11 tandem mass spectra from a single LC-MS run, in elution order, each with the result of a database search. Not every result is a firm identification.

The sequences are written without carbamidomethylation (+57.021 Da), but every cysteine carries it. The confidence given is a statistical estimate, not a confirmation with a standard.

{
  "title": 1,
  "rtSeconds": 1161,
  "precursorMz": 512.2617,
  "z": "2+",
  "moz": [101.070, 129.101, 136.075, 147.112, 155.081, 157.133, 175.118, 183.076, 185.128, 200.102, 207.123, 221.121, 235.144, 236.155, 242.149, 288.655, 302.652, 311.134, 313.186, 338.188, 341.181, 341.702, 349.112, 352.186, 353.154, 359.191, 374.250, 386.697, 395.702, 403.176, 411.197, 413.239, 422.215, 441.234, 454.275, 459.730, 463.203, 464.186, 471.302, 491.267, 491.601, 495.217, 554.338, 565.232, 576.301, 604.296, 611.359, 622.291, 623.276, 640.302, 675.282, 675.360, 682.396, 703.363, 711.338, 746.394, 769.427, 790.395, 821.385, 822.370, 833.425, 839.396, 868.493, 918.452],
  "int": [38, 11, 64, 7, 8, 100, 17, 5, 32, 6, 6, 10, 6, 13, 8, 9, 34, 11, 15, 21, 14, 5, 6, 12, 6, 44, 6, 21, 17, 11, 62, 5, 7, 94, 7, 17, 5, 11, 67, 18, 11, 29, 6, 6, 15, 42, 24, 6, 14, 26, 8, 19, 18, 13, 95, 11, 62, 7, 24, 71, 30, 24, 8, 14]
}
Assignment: ALQAQH[+15.9949]PDK
Match probability: 0.75
Assigned peaks:
101.07	imm(Q)
129.10	y1-H2O
147.11	y1
157.13	a2
185.13	b2
313.19	b3
341.18	y3-H2O
353.15	internal AQH[+15.9949]
359.19	y3
411.20	y7-H2O++
495.22	y4-NH3
622.29	y5-H2O
623.28	y5-NH3
640.30	y5
711.34	y6
821.39	y7-H2O
822.37	y7-NH3
839.40	y7

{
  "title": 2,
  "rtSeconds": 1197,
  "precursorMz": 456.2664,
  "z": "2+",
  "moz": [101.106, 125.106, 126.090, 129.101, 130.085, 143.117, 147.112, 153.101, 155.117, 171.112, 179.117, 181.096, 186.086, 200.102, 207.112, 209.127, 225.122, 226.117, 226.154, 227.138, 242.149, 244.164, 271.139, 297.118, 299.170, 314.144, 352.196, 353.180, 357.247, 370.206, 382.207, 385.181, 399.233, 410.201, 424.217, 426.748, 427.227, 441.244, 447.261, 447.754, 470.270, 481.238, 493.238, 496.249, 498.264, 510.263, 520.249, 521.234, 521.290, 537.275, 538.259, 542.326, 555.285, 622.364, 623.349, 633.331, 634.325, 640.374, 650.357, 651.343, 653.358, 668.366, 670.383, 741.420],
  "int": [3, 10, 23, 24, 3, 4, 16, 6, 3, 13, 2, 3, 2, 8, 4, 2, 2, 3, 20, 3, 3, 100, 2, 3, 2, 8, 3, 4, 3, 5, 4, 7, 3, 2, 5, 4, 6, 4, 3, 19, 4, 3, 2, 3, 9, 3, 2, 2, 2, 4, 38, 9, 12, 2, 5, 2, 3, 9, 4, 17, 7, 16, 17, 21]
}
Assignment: [+42.0106]-KAQANIPK
Match probability: 0.90
Share of listed intensity explained: 79%
Backbone bonds with an ion: 7 of 7
Taxon: Flavobacterium johnsoniae
Residues the ladder does not order: none
Assigned peaks:
101.11	imm(K)
129.10	y1-H2O
130.09	y1-NH3
143.12	a1
147.11	y1
171.11	b1
186.09	internal AN
200.10	internal AQ
225.12	b2-NH3
226.15	y2-H2O
227.14	y2-NH3
242.15	b2
244.16	y2
271.14	internal AQA
299.17	internal ANI
314.14	internal QAN
352.20	b3-H2O
353.18	b3-NH3
357.25	y3
370.21	b3
385.18	internal AQAN
424.22	b4-NH3
427.23	internal QANI
441.24	b4
447.26	precursor-H2O++
447.75	precursor-NH3++
537.28	b5-H2O
538.26	b5-NH3
542.33	y5
555.29	b5
640.37	a6
650.36	b6-H2O
651.34	b6-NH3
653.36	y6-NH3
668.37	b6
670.38	y6
741.42	y7

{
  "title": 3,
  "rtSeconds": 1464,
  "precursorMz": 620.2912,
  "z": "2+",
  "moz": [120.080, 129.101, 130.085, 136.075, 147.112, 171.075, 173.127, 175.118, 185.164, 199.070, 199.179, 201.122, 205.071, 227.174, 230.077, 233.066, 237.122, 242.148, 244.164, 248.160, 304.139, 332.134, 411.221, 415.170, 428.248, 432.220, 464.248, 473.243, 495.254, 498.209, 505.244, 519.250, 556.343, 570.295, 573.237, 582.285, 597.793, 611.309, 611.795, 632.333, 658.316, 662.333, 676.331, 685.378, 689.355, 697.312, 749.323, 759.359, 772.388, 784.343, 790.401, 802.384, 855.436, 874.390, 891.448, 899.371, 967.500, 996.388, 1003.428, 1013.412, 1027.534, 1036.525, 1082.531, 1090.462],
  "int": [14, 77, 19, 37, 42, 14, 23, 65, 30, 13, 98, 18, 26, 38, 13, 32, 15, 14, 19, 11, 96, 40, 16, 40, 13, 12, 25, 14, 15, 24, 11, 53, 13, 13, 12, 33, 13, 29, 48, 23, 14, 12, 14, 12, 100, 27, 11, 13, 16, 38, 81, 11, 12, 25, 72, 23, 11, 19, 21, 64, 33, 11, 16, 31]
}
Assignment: LLNDSN[+0.9840]GNYTK
Match probability: 0.98
Share of listed intensity explained: 31%
Backbone bonds with an ion: 8 of 10
Taxon: Flavobacterium johnsoniae
Residues the ladder does not order: G7-N8
Assigned peaks:
129.10	y1-H2O
130.09	y1-NH3
136.08	imm(Y)
147.11	y1
199.18	a2
227.17	b2
248.16	y2
411.22	y3
498.21	y9-H2O++
582.29	y5
697.31	y6
784.34	y7
899.37	y8
996.39	y9-NH3
1013.41	y9

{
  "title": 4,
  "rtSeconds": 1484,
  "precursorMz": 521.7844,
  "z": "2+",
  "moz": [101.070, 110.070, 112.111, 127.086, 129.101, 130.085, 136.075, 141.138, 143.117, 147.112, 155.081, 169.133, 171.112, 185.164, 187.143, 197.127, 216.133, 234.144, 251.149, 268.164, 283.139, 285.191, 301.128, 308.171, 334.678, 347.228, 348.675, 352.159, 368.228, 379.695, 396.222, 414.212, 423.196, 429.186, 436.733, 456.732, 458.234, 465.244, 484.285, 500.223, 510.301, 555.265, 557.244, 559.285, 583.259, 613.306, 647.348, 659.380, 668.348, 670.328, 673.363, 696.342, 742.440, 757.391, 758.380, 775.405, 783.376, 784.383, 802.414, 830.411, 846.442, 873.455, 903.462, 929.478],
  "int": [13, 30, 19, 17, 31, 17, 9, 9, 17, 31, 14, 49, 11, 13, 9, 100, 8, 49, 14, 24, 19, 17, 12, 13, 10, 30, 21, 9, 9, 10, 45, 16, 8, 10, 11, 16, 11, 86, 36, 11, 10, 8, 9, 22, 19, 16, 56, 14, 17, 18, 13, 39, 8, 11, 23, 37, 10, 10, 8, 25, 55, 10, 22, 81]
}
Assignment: [+26.0157]-IGAQYHLSK
Match probability: 0.75
Assigned peaks:
101.07	imm(Q)
110.07	imm(H)
112.11	a1
129.10	y1-H2O
130.09	y1-NH3
136.08	imm(Y)
147.11	y1
169.13	a2
197.13	b2
216.13	y2-H2O
234.14	y2
251.15	internal HL
268.16	b3
301.13	internal YH
347.23	y3
348.68	b6++
368.23	a4
379.70	y6-NH3++
396.22	b4
414.21	internal YHL
429.19	internal QYH
484.29	y4
500.22	internal AQYH
559.29	b5
647.35	y5
668.35	a6
696.34	b6
757.39	y6-H2O
758.38	y6-NH3
775.41	y6
846.44	y7
903.46	y8

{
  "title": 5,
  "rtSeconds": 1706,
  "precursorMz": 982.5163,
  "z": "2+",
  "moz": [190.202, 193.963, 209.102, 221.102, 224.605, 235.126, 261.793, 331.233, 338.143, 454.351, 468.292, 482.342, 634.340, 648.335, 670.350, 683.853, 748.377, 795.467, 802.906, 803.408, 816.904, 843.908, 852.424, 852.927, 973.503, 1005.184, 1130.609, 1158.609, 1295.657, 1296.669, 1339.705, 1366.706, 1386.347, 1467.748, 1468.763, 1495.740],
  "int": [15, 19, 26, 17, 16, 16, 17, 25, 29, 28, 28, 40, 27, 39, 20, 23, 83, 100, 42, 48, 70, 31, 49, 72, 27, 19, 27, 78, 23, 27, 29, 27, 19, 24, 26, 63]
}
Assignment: RILVPTDFSEHAEHALK picked at isotope +1
Match probability: 0.99
Share of listed intensity explained: 74%
Backbone bonds with an ion: 8 of 16
Taxon: Flavobacterium johnsoniae
Residues the ladder does not order: R1-V4, P5-D7, F8-E10, L16-K17
Assigned peaks:
209.10	internal HA
331.23	y3
338.14	internal EHA
468.29	y4
482.34	b4
648.34	b11++
683.85	b12++
748.38	b13++
795.47	b7
816.90	b14++
843.91	b15-NH3++
852.42	b15++
852.93	b15++ isotope
973.50	precursor-NH3++
1130.61	a10
1158.61	b10
1295.66	b11
1296.67	b11 isotope
1366.71	b12
1467.75	a13
1468.76	a13 isotope
1495.74	b13

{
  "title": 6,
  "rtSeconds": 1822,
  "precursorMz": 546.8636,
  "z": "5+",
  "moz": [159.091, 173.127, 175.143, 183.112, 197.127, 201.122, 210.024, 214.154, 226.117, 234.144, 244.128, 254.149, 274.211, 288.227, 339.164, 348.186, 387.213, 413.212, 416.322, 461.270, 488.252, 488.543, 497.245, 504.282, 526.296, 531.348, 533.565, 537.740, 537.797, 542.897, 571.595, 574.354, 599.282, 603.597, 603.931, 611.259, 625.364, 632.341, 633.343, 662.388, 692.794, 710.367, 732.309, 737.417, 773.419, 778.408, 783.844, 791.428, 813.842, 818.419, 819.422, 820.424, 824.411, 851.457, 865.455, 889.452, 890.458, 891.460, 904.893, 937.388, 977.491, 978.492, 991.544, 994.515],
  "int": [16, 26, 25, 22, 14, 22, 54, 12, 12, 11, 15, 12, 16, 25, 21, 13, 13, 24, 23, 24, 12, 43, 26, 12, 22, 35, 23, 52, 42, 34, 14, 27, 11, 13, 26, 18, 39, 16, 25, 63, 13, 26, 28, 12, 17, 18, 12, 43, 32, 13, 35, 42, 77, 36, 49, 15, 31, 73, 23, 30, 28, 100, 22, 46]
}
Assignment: none found

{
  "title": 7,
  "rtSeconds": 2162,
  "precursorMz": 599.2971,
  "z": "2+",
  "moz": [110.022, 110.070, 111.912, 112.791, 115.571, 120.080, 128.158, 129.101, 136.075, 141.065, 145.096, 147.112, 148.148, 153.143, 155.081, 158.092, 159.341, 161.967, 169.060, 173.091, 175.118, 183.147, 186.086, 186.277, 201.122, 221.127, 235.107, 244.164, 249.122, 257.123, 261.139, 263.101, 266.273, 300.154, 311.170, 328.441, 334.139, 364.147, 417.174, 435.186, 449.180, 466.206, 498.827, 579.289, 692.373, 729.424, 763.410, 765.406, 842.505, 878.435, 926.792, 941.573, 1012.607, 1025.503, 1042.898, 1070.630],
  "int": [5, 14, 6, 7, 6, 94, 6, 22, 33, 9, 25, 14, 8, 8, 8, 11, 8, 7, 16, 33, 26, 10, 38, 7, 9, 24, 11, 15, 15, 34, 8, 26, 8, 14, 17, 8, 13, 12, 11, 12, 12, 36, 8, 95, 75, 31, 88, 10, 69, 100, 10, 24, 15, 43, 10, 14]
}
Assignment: ATFDALLQM[+31.9898]R
Match probability: 0.85
Share of listed intensity explained: 60%
Backbone bonds with an ion: 7 of 9
Taxon: Flavobacterium johnsoniae
Residues the ladder does not order: A1-T2, Q8-M9
Assigned peaks:
120.08	imm(F)
145.10	a2
155.08	b2-H2O
158.09	y1-NH3
173.09	b2
175.12	y1
221.13	internal TF-CO
235.11	internal FD-CO
249.12	internal TF
263.10	internal FD
300.15	internal DAL
334.14	internal FDA
364.15	internal TFD
417.17	b4-H2O
435.19	b4
449.18	y3-NH3
466.21	y3
579.29	y4
692.37	y5
763.41	y6
878.44	y7
1025.50	y8

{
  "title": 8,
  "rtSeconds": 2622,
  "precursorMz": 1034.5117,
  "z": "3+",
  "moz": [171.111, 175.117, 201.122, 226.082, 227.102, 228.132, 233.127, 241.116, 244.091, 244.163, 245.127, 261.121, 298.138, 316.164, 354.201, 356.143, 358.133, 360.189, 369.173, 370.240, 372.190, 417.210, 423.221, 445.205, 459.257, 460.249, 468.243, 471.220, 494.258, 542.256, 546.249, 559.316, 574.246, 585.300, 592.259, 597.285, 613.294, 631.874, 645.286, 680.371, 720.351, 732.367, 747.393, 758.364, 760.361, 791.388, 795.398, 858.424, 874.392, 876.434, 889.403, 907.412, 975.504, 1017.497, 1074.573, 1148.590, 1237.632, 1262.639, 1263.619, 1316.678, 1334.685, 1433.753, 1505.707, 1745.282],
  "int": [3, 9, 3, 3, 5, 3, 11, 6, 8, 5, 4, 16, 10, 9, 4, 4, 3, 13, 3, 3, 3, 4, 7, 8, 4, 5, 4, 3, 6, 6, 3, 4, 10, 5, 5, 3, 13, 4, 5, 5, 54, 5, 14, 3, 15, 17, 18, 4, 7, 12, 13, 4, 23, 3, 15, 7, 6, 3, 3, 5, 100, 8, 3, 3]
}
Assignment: KLQYFDPE[+14.0157]LNENYVPYVVETSVGLDR
Match probability: 0.85
Share of listed intensity explained: 58%
Backbone bonds with an ion: 16 of 25
Taxon: Flavobacterium johnsoniae
Residues the ladder does not order: K1-Q3, Y4-F5, P7-L9, E11-N12, T20-S21, G23-D25
Assigned peaks:
171.11	internal GL
175.12	y1
226.08	internal NE-H2O
228.13	internal LN
233.13	internal PY-CO
241.12	internal PE[+14.0157]
244.09	internal NE
261.12	internal PY
354.20	internal PE[+14.0157]L
356.14	internal DPE[+14.0157]
358.13	internal NEN
360.19	internal YVP
370.24	b3
459.26	internal VPYV
460.25	y4
468.24	internal PE[+14.0157]LN
471.22	internal LNEN
559.32	y5
597.29	internal PE[+14.0157]LNE
680.37	b5
747.39	y7
795.40	b6
858.42	y8-H2O
876.43	y8
975.50	y9
1017.50	b8-H2O
1074.57	y10
1148.59	b9
1237.63	y11
1262.64	b10
1316.68	y12-H2O
1334.69	y12
1433.75	y13
1505.71	b12

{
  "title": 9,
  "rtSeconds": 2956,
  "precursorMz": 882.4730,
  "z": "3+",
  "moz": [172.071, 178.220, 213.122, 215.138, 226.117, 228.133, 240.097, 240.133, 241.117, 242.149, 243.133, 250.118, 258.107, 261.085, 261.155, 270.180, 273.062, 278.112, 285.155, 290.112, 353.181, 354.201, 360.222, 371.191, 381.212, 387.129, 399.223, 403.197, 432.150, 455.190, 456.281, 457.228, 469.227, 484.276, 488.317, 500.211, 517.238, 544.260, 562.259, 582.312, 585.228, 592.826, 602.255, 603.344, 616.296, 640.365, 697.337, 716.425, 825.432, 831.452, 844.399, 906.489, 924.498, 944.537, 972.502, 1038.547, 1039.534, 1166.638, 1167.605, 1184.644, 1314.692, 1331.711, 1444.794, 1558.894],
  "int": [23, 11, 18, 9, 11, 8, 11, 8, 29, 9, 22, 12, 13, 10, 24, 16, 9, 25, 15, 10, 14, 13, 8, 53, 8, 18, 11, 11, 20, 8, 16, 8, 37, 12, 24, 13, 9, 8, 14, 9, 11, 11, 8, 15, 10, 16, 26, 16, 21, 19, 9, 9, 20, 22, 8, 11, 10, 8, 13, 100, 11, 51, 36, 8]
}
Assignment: GNYNLGVLEQIIFPE[+14.0157]IDIDKVNK
Match probability: 0.90
Share of listed intensity explained: 74%
Backbone bonds with an ion: 12 of 22
Taxon: Flavobacterium johnsoniae
Residues the ladder does not order: G1-N2, Y3-L5, G6-I11, P14-E15, N22-K23
Assigned peaks:
172.07	b2
213.12	internal PE[+14.0157]-CO
215.14	internal LE-CO
228.13	internal NL
240.10	internal EQ-H2O
241.12	internal PE[+14.0157]
242.15	internal QI
243.13	internal LE
250.12	internal NY-CO
258.11	internal EQ
261.16	y2
270.18	internal LGV
278.11	internal NY
285.16	internal NLG
353.18	internal LEQ-H2O
354.20	internal PE[+14.0157]I
360.22	y3
371.19	internal LEQ
399.22	internal GVLE
432.15	b4-NH3
456.28	internal IDKV
457.23	internal IDID
469.23	internal PE[+14.0157]ID
484.28	internal LEQI
488.32	y4
562.26	b5
582.31	internal PE[+14.0157]IDI
592.83	y10++
602.26	b6-NH3
603.34	y5
697.34	internal PE[+14.0157]IDID
716.43	y6
831.45	y7
944.54	y8
1166.64	y10-H2O
1184.64	y10
1314.69	b12
1331.71	y11
1444.79	y12

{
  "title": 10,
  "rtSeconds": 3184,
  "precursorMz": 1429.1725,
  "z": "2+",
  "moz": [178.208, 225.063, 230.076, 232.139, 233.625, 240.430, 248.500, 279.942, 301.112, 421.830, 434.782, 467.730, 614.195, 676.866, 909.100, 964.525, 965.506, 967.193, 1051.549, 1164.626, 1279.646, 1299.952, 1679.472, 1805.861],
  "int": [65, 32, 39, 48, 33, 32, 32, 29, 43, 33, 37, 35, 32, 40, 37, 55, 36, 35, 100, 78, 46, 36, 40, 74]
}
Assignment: YSIN[+0.9840]GGAFAAVDTFYDLSAGTYNIIGR
Match probability: 0.60
Assigned peaks:
230.08	internal N[+0.9840]GG
232.14	y2
301.11	internal N[+0.9840]GGA
964.53	y9
1051.55	y10
1164.63	y11
1279.65	y12
1805.86	y16

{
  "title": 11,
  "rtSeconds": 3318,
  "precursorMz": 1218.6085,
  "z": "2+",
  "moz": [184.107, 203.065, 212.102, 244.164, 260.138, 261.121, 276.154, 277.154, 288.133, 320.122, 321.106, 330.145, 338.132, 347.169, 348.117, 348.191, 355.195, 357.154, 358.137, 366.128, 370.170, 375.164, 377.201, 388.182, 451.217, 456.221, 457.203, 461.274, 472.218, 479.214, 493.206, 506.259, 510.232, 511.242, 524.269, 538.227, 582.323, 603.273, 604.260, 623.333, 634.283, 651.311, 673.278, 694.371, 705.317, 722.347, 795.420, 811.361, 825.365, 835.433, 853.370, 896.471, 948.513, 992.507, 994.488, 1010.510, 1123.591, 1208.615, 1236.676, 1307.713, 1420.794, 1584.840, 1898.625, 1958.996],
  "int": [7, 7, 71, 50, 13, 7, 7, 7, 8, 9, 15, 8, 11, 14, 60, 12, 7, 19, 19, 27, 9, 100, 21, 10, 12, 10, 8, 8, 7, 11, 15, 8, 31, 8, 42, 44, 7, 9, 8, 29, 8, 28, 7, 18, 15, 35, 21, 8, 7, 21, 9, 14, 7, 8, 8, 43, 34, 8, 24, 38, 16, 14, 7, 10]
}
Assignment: N[+0.9840]SYLPNYYIALINTTAVFTEK
Match probability: 0.98
Share of listed intensity explained: 60%
Backbone bonds with an ion: 16 of 20
Taxon: Flavobacterium johnsoniae
Residues the ladder does not order: N1-S2, P5-Y7, E20-K21
Assigned peaks:
203.07	b2
276.15	y2
338.13	a3
348.12	b3-H2O
348.19	internal YIA
366.13	b3
375.16	internal PNY
377.20	y3
388.18	internal NTTA
451.22	a4
461.27	internal YIAL
479.21	b4
506.26	y4-H2O
524.27	y4
538.23	internal PNYY
623.33	y5
651.31	internal PNYYI
673.28	b6-NH3
694.37	y6
722.35	internal PNYYIA
795.42	y7
853.37	b7
896.47	y8
992.51	y9-H2O
1010.51	y9
1123.59	y10
1236.68	y11
1307.71	y12
1420.79	y13

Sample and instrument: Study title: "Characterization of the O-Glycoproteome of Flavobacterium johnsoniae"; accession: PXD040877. Species of origin: Flavobacterium johnsoniae UW101. Sample conditions: strain: UW101; material: soluble fraction; extract: SDS-PAGE gel bands, trypsin digest. Digested with trypsin. MS instrument: Orbitrap Fusion Lumos.